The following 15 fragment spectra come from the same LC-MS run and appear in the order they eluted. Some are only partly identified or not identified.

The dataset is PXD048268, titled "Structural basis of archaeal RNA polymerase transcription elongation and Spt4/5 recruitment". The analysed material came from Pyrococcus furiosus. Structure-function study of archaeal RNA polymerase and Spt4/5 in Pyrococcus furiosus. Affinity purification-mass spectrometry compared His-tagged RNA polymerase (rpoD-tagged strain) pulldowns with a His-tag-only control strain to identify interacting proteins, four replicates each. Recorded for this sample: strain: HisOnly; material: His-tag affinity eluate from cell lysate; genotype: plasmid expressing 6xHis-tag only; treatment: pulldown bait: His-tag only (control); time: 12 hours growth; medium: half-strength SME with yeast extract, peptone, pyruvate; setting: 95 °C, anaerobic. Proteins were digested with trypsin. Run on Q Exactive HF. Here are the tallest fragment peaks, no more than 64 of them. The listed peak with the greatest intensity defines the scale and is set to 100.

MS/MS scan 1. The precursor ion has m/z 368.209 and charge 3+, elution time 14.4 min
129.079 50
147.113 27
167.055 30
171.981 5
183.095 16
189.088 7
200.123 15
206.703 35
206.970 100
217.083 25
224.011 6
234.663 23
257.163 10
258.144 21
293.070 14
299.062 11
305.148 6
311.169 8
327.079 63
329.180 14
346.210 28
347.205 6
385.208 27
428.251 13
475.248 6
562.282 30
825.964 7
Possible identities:
- AKEVLSEAQK 99%
Peak annotations: 147.11 (y1), 257.16 (y2-H2O), 258.14 (y2-NH3), 311.17 (b3-H2O), 329.18 (b3), 346.21 (y3), 428.25 (b4), 475.25 (y4), 562.28 (y5)

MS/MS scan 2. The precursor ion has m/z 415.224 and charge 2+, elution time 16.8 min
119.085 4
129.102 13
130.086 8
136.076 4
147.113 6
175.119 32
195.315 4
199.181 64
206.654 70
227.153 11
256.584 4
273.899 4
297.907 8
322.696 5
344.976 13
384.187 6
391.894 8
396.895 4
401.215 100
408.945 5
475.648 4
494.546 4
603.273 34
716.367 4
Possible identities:
- LISDPER 80%
Peak annotations: 175.12 (y1), 199.18 (a2), 384.19 (y3-NH3), 401.22 (y3), 603.27 (y5), 716.37 (y6)

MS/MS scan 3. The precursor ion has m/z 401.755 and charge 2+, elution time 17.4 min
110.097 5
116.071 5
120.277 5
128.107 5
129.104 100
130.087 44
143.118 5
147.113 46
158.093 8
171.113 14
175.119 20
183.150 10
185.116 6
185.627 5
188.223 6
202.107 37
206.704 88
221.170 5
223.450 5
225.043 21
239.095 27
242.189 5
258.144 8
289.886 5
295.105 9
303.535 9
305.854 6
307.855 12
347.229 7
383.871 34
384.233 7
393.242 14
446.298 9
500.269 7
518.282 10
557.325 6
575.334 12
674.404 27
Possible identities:
- KVEVSIK 90%
Peak annotations: 129.10 (y1-H2O), 130.09 (y1-NH3), 147.11 (y1), 242.19 (y2-H2O), 347.23 (y3), 393.24 (precursor-NH3++), 446.30 (y4), 557.33 (y5-H2O), 674.40 (y6)

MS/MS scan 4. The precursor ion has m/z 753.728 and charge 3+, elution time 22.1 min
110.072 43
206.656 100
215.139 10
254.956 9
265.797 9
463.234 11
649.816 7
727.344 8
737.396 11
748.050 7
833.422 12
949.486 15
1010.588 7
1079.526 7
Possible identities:
- EITHIIVHHTEPDHSGALPR 60%
Peak annotations: 110.07 (imm H), 215.14 (a2), 463.23 (b4-H2O), 649.82 (y12-H2O++), 727.34 (y13++), 737.40 (y7), 748.05 (precursor-NH3+++), 833.42 (y15++), 949.49 (y9)

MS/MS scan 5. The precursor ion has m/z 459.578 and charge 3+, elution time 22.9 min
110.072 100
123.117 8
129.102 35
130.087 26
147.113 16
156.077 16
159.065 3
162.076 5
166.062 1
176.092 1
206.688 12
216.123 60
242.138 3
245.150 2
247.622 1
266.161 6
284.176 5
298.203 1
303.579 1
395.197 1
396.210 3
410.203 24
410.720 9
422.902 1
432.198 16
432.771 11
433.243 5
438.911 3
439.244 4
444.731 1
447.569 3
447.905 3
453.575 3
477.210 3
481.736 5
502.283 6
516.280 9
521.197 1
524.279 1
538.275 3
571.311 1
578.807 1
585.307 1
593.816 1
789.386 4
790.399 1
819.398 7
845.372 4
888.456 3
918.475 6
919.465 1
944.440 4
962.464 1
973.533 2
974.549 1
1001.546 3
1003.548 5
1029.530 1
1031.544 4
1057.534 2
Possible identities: no confident match

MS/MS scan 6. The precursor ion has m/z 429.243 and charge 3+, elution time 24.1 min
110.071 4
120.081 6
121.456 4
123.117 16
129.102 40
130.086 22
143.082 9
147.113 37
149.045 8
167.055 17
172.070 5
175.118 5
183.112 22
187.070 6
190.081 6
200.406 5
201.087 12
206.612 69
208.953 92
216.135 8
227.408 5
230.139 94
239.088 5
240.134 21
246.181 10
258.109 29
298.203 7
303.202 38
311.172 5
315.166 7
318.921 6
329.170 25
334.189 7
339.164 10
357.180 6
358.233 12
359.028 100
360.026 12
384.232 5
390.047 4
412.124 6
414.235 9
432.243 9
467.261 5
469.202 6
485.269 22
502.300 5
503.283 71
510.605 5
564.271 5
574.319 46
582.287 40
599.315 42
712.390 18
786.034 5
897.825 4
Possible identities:
- KGELGNLAAEGVK 99%
Peak annotations: 129.10 (y1-H2O), 130.09 (y1-NH3), 147.11 (y1), 246.18 (y2), 258.11 (internal-AEG), 303.20 (y3), 315.17 (b3), 414.24 (y4-H2O), 432.24 (y4), 467.26 (b5-H2O), 485.27 (b5), 503.28 (y5), 574.32 (y6), 582.29 (b6-NH3), 599.32 (b6), 712.39 (b7)

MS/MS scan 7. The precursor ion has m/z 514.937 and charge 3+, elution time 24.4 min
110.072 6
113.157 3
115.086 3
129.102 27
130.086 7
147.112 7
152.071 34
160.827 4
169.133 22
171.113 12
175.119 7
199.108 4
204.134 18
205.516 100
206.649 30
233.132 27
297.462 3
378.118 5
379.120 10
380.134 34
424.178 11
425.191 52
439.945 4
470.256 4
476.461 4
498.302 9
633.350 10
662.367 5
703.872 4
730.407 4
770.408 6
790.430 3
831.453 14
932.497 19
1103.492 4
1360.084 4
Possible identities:
- M[Oxidation]IGVDQIHTGTAVGK 85%
Peak annotations: 110.07 (imm H), 129.10 (y1-H2O), 130.09 (y1-NH3), 147.11 (y1), 204.13 (y2), 233.13 (a2), 633.35 (y7), 770.41 (y8)

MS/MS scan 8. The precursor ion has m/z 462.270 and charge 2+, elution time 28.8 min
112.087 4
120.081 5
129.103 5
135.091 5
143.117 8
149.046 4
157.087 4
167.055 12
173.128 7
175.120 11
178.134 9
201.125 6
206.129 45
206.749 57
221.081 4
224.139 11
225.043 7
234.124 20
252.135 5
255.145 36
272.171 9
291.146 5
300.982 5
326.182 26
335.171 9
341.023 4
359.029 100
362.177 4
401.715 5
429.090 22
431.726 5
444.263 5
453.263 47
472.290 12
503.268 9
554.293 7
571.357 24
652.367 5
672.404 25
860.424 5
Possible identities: no confident match

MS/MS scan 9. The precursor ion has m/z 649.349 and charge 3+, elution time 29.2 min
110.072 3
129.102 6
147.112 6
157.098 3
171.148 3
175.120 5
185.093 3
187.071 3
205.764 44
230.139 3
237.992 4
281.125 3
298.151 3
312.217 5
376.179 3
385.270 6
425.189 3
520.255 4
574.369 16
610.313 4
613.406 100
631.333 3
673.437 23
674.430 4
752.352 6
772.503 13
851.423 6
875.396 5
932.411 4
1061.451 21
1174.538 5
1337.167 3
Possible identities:
- AREYPEEGELVVATVKR 99%
Peak annotations: 175.12 (y1), 520.26 (b4), 574.37 (y5), 673.44 (y6), 772.50 (y7), 875.40 (b7), 932.41 (b8), 1061.45 (b9), 1174.54 (b10)

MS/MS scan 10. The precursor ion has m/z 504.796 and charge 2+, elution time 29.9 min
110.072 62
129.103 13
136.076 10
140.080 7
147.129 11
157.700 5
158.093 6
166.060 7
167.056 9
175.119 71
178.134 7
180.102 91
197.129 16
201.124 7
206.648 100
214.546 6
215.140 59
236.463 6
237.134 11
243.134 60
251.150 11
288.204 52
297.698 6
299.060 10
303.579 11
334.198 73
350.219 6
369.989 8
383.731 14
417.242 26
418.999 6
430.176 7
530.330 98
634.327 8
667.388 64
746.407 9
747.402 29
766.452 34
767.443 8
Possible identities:
- LEVHLLER 85%
Peak annotations: 110.07 (imm H), 158.09 (y1-NH3), 175.12 (y1), 215.14 (a2), 237.13 (internal-VH), 243.13 (b2), 251.15 (internal-HL), 334.20 (y5++), 350.22 (internal-VHL), 383.73 (y6++), 417.24 (y3), 530.33 (y4), 667.39 (y5), 766.45 (y6)

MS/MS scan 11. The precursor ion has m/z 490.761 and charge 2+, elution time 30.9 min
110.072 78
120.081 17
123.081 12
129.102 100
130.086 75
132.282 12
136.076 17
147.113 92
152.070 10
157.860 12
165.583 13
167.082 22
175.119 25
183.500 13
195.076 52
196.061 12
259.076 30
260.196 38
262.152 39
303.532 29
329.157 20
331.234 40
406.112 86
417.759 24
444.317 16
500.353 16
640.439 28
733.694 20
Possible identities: unidentified

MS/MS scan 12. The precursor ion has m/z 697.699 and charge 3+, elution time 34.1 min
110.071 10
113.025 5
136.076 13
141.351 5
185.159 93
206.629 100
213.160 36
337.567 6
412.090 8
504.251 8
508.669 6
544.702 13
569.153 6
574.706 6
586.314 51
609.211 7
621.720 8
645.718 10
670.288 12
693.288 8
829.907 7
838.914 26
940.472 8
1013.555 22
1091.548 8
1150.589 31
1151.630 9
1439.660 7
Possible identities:
- IVTTPYEHHSNLLPWQR 90%
Peak annotations: 110.07 (imm H), 136.08 (imm Y), 213.16 (b2), 586.31 (y4), 829.91 (y13-H2O++), 838.91 (y13++), 1013.56 (y8), 1150.59 (y9)

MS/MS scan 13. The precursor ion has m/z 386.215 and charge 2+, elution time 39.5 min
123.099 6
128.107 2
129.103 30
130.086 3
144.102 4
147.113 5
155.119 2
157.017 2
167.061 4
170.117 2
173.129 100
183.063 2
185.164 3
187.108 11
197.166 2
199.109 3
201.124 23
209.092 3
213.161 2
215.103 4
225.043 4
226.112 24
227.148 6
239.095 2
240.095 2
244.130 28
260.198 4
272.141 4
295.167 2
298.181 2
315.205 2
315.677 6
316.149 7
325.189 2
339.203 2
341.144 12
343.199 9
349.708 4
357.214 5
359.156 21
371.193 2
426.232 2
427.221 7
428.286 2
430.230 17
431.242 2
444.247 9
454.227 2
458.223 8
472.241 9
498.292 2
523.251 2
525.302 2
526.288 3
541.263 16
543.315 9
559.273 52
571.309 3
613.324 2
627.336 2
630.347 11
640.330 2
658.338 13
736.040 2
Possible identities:
- LVADPEK 50%
Peak annotations: 129.10 (y1-H2O), 130.09 (y1-NH3), 147.11 (y1), 185.16 (a2), 213.16 (b2), 541.26 (y5-H2O), 559.27 (y5), 640.33 (y6-H2O), 658.34 (y6)

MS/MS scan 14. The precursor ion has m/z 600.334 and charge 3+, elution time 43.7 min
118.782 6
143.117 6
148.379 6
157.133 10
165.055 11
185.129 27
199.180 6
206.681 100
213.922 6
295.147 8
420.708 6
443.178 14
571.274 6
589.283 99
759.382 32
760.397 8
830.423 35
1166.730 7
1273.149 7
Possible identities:
- IAIIDGVSSIAGIPSEEK 60%
Peak annotations: 157.13 (a2), 185.13 (b2), 295.15 (y5++), 443.18 (internal-PSEE), 571.27 (y5-H2O), 589.28 (y5), 759.38 (y7), 830.42 (y8)

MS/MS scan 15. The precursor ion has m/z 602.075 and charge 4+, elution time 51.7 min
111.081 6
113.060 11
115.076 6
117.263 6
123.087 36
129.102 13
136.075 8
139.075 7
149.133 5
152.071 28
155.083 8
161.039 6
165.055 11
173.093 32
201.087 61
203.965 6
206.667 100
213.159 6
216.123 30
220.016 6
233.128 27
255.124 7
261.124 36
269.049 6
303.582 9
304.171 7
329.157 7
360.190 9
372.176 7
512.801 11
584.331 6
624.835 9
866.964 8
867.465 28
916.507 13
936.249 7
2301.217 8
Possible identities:
- AELPYVLEEIVKNNEDRFVK 60%
Peak annotations: 129.10 (y1-H2O), 136.08 (imm Y), 173.09 (a2), 201.09 (b2), 360.19 (internal-PYV), 372.18 (internal-LEE), 624.84 (y10++), 866.96 (y14++), 916.51 (y15++)